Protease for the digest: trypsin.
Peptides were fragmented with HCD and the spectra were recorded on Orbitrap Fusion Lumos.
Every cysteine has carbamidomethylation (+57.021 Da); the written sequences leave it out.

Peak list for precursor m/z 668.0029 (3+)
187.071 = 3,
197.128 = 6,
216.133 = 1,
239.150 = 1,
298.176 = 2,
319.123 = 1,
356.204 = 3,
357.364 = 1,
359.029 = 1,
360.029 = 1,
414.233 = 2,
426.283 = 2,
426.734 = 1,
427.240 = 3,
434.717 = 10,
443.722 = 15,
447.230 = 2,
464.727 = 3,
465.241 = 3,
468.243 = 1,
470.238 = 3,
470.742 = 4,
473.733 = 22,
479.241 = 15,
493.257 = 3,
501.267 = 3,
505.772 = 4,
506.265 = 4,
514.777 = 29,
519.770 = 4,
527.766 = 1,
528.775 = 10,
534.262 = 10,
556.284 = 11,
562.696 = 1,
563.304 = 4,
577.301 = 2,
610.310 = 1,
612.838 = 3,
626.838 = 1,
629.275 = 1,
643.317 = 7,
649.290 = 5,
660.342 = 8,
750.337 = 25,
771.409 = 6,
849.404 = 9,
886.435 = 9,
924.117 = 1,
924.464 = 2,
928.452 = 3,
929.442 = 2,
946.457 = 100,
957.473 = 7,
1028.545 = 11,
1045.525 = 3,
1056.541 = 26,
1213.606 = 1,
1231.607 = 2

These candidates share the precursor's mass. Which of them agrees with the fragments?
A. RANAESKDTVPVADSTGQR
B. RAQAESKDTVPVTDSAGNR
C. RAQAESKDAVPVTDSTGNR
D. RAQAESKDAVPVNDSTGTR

Option C: RAQAESKDAVPVTDSTGNR.

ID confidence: secure
Peak labels:
mz,ion
187.071,int(DA)
197.128,int(VP)
216.133,int(SK)
298.176,int(PVT)
356.204,b_3
414.233,int(KDAV)
427.240,b_4
434.717,b_8-18^2
443.722,b_8^2
447.230,y_4
464.727,y_9-18^2
470.238,b_9-18^2
473.733,y_9^2
479.241,b_9^2
519.770,b_10-18^2
528.775,b_10^2
534.262,y_5
556.284,b_5
577.301,b_11^2
626.838,b_12^2
643.317,b_6
649.290,y_6
750.337,y_7
771.409,b_7
849.404,y_8
886.435,b_8
928.452,y_9-18
946.457,y_9
957.473,b_9
1028.545,a_10
1045.525,y_10
1056.541,b_10